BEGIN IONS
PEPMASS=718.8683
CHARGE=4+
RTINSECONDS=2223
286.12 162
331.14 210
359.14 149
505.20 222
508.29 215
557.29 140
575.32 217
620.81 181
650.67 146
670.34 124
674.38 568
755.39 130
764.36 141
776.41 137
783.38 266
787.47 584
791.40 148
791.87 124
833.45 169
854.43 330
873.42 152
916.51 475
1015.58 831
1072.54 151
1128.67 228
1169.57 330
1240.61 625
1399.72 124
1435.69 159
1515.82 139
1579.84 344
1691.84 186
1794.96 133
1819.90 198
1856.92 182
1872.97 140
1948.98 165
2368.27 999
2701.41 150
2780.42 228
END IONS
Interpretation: (cam)-NGFEPASLKEEVGEEAIVELVENGKK
Chance of being right: 25%
Could also be: anything else, 75%
What each peak is:
b3-NH3	359.14
b4	505.20
y9^2	508.29
y5-H2O	557.29
y5	575.32
y6	674.38
b14-NH3^2	764.36
y7	787.47
b8	873.42
y8	916.51
y9	1015.58
y10	1128.67
y22	2368.27
y25	2701.41

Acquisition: The biological material was derived from Mus musculus. Recorded for this sample: material: bone marrow myeloma cells; treatment: immunoprecipitation with anti-YBX1 antibody; extract: YBX1 immunoprecipitate, in-gel trypsin digest. The proteins had been digested by trypsin. Instrument = Q Exactive HF; fragmentation = CID.